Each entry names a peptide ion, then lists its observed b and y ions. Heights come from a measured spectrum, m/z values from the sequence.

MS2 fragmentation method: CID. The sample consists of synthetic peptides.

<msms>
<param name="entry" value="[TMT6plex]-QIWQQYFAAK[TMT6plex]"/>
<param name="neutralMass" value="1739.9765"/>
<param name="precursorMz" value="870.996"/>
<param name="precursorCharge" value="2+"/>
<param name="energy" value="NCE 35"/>
<MZ>358.229 376.276 447.313 471.313 518.350 542.803 635.843 657.392 665.418 692.385 785.451 828.482 913.509 956.540 1076.573 1084.599 1223.641 1270.678 1294.678 1365.715 1383.762</MZ>
<y>67 44 37 66 47 1 2 49 57 1 52 58 48 45 42 51 41 100 38 31 48</y>
<ann>"b1" "y1" "y2" "b2" "y3" "y7²⁺" "y8²⁺" "b3" "y4" "y9²⁺" "b4" "y5" "b5" "y6" "b6" "y7" "b7" "y8" "b8" "b9" "y9"</ann>
</msms>

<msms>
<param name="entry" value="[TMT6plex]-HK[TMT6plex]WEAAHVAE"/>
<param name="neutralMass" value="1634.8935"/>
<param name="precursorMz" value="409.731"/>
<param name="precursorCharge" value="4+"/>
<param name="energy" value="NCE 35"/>
<MZ>148.060 184.118 219.098 299.153 318.166 347.208 362.747 363.674 367.229 370.887 394.566 440.252 455.225 455.787 456.714 473.275 496.954 520.308 526.262 591.345 597.299 659.875 726.342</MZ>
<y>7 1 6 1 2 33 21 3 3 8 4 100 1 7 8 21 38 2 2 14 9 12 3</y>
<ann>"y1" "b1²⁺" "y2" "y6²⁺" "y3" "b4³⁺" "b2²⁺" "y7²⁺" "b1" "b5³⁺" "b6³⁺" "b7³⁺" "y4" "b3²⁺" "y8²⁺" "b8³⁺" "b9³⁺" "b4²⁺" "y5" "b6²⁺" "y6" "b7²⁺" "y7"</ann>
</msms>

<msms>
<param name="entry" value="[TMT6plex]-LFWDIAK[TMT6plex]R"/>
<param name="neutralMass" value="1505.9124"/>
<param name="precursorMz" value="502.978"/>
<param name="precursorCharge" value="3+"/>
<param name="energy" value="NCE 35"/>
<MZ>175.119 302.211 343.254 358.753 490.323 582.840 666.908 676.402 791.429</MZ>
<y>2 1 2 100 2 2 6 15 34</y>
<ann>"y1" "y3²⁺" "b1" "y4²⁺" "b2" "y7²⁺" "b7²⁺" "b3" "b4"</ann>
</msms>

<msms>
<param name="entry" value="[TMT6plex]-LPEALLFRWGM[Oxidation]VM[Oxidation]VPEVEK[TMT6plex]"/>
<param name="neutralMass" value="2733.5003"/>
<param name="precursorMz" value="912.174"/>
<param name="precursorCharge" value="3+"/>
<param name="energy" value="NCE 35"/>
<MZ>343.254 376.276 569.350 604.387 830.482 953.020 1083.586 1180.123 1196.634</MZ>
<y>27 9 9 9 45 18 9 9 100</y>
<ann>"b1" "y1" "b3" "y3" "y5" "b14²⁺" "y16²⁺" "b18²⁺" "y18²⁺"</ann>
</msms>

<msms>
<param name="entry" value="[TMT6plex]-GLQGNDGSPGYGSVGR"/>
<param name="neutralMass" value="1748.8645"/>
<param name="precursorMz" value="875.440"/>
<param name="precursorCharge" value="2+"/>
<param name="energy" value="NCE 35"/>
<MZ>287.192 331.209 400.276 418.241 475.262 528.334 585.356 638.326 695.347 699.399 732.347 792.400 814.426 936.453 958.479 1051.480 1055.532 1112.553 1165.523 1222.545 1275.617 1332.638 1350.603 1419.670 1463.687 1518.739 1575.760</MZ>
<y>3 1 8 2 3 9 3 2 3 6 3 26 91 100 25 4 1 3 3 11 6 4 5 2 2 2 4</y>
<ann>"b1" "y3" "b2" "y4" "y5" "b3" "b4" "y6" "y7" "b5" "y15²⁺" "y8" "b6" "y10" "b8" "y11" "b9" "b10" "y12" "y13" "b11" "b12" "y14" "b13" "y15" "b14" "b15"</ann>
</msms>

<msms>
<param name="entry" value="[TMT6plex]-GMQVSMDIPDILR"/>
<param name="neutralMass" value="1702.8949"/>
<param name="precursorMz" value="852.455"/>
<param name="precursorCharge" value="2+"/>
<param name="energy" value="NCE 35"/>
<MZ>287.192 401.287 418.232 516.314 546.291 613.367 645.359 709.363 726.451 732.391 841.478 863.432 972.518 978.459 1059.550 1091.543 1158.619 1286.677 1303.622 1416.706 1417.718 1529.791</MZ>
<y>2 21 4 3 13 10 11 3 86 6 2 3 3 100 13 19 6 4 21 3 2 4</y>
<ann>"b1" "y3" "b2" "y4" "b3" "y5" "b4" "y12²⁺" "y6" "b5" "y7" "b6" "y8" "b7" "y9" "b8" "y10" "y11" "b10" "b11" "y12" "b12"</ann>
</msms>

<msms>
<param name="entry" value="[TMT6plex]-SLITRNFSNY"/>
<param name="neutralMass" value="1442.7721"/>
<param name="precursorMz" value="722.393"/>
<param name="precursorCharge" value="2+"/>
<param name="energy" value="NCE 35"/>
<MZ>296.124 317.202 383.156 400.688 430.286 457.785 530.225 531.319 543.370 574.835 631.856 644.267 800.369 901.416 914.562 1014.500 1061.630 1127.584 1148.662 1262.705</MZ>
<y>4 17 3 12 24 14 1 10 63 29 100 21 16 34 3 26 5 23 8 2</y>
<ann>"y2" "b1" "y3" "y6²⁺" "b2" "b6²⁺" "y4" "b7²⁺" "b3" "b8²⁺" "b9²⁺" "y5" "y6" "y7" "b6" "y8" "b7" "y9" "b8" "b9"</ann>
</msms>

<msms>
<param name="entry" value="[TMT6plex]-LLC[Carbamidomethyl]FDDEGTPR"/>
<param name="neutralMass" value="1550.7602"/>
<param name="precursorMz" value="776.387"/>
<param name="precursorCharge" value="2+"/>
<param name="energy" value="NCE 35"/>
<MZ>272.172 343.254 430.241 456.338 559.283 616.369 674.310 763.437 789.337 878.464 936.406 993.491 1096.436 1122.534 1179.555 1209.521 1280.603 1377.656</MZ>
<y>4 21 23 17 82 12 46 3 3 57 8 100 15 23 4 19 10 3</y>
<ann>"y2" "b1" "y4" "b2" "y5" "b3" "y6" "b4" "y7" "b5" "y8" "b6" "y9" "b7" "b8" "y10" "b9" "b10"</ann>
</msms>

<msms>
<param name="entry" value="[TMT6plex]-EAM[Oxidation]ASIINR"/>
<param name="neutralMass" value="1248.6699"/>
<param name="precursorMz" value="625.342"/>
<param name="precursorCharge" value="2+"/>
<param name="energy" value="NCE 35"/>
<MZ>289.162 301.685 359.213 402.246 410.721 430.250 446.239 515.330 577.285 602.362 648.322 673.399 735.354 820.435 848.439 891.472 961.523 1075.566</MZ>
<y>7 4 67 22 4 31 7 26 63 100 9 28 13 20 50 50 39 37</y>
<ann>"y2" "y5²⁺" "b1" "y3" "y7²⁺" "b2" "y8²⁺" "y4" "b3" "y5" "b4" "y6" "b5" "y7" "b6" "y8" "b7" "b8"</ann>
</msms>